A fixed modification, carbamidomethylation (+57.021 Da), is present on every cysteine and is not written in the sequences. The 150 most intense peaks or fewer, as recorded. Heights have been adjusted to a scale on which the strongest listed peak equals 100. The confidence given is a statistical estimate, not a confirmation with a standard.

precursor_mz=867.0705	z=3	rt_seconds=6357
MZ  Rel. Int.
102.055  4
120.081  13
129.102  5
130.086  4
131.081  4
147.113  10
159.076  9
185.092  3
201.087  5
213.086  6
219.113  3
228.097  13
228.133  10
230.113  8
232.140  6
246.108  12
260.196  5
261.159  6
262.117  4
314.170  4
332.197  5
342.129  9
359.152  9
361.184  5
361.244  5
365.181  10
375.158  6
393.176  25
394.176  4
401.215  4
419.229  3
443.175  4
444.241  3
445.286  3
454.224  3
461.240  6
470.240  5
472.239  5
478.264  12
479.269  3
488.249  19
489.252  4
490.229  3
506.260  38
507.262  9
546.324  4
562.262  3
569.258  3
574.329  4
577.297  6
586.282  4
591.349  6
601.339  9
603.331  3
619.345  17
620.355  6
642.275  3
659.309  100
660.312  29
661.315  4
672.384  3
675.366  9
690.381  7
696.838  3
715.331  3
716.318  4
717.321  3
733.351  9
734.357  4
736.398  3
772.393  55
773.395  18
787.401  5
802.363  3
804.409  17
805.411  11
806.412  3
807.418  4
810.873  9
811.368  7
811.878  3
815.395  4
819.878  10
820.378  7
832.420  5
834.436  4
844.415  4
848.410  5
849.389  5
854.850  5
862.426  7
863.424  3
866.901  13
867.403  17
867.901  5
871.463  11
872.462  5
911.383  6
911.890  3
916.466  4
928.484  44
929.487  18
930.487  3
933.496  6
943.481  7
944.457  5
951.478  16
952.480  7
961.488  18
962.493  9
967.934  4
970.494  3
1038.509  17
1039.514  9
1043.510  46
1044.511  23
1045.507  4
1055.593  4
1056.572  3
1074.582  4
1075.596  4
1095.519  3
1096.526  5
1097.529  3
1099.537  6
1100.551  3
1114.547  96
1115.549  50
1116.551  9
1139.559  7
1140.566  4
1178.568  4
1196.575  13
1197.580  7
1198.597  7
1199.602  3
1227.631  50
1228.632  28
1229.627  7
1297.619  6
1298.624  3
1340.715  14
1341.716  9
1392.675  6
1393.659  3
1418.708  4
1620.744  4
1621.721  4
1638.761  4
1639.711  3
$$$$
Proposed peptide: SAAELNFVEPDETGTSFEENATIK (secure, 99%)
Modified residues: none | Chemical formula: C112H171N27O44 | Error: -2.9 ppm | Bonds covered: 19 of 23 | Neutral mass: 2598.190 Da | Order not fixed by the main ion series: S1-A2, P10-E12, N20-A21
Fragment matches: 102.055 -> Imm-E | 120.081 -> Imm-F | 129.102 -> y1-H2O | 130.086 -> y1-NH3 | 131.081 -> a2 | 147.113 -> y1 | 159.076 -> b2 | 230.113 -> b3 | 260.196 -> y2 | 314.170 -> int(AEL) | 342.129 -> int(EPD) | 359.152 -> b4 | 361.244 -> y3 | 443.175 -> int(PDET) | 454.224 -> b5-H2O | 472.239 -> b5 | 490.229 -> int(NFVE) | 546.324 -> y5 | 569.258 -> b6-NH3 | 586.282 -> b6 | 675.366 -> y6 | 716.318 -> b7-NH3 | 717.321 -> b7-NH3 M+1 | 733.351 -> b7 | 734.357 -> b7 M+1 | 804.409 -> y7 | 810.873 -> y15-H2O++ | 811.368 -> y15-H2O++ M+1 | 815.395 -> b8-NH3 | 819.878 -> y15++ | 820.378 -> y15++ M+1 | 832.420 -> b8 | 951.478 -> y8 | 952.480 -> y8 M+1 | 1038.509 -> y9 | 1039.514 -> y9 M+1 | 1139.559 -> y10 | 1140.566 -> y10 M+1 | 1178.568 -> y11-H2O | 1196.575 -> y11 | 1197.580 -> y11 M+1 | 1297.619 -> y12 | 1298.624 -> y12 M+1 | 1620.744 -> y15-H2O | 1621.721 -> y15-NH3 | 1638.761 -> y15
Likely also present: SSAFLIADGVLPSNEGR/2 at m/z 866.95, with 232.140 -> y2 | 246.108 -> b3 | 361.184 -> y3 | 393.176 -> b4 | 506.260 -> b5 | 619.345 -> b6 | 659.309 -> y6 | 690.381 -> b7 | 772.393 -> y7 | 805.411 -> b8 | 862.426 -> b9 | 871.463 -> y8 | 928.484 -> y9 | 1043.510 -> y10 | 1074.582 -> b11 | 1114.547 -> y11 | 1227.631 -> y12 | 1340.715 -> y13

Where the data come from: The peptides come from proteins digested with trypsin. Instrument = Orbitrap Exploris 480; fragmentation = HCD.